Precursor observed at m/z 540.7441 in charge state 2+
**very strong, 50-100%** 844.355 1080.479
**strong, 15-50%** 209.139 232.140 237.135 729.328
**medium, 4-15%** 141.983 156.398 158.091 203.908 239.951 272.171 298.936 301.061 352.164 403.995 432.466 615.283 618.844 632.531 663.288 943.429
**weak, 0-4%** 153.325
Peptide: HVDNPNGDGR
Confidence in the match: almost certain
PTMs: none; Error: -0.7 ppm; Neutral mass: 1079.474 Da
What each peak is: 232.140 = y_2 +GR, 615.283 = y_6, 729.328 = y_7 +N, 844.355 = y_8 +D, 943.429 = y_9 +V, 237.135 = b_2 +HV, 352.164 = b_3 +D, 158.091 = y_1-17, 209.139 = a_2, 1080.479 = p

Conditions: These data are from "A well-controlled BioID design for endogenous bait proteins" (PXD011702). The material is from Homo sapiens. HCT116 cells, doxorubicin 1 µM and biotin 50 µM for 24 h, RIPA lysis, streptavidin bead enrichment of biotinylated proteins, on-bead trypsin digestion, label-free LC-MS/MS on Q Exactive (HCD). Recorded for this sample: strain: HCT116; material: cells; treatment: doxorubicin and biotin; dose: doxorubicin 1 µM; biotin 50 µM; time: 24 h; medium: McCoy's 5A with dialyzed FBS; extract: streptavidin enrichment of biotinylated proteins. The peptides result from digestion with trypsin. What were the spectra measured on? Q Exactive. Fragments with a clear isotope pattern were recalculated as singly charged ions.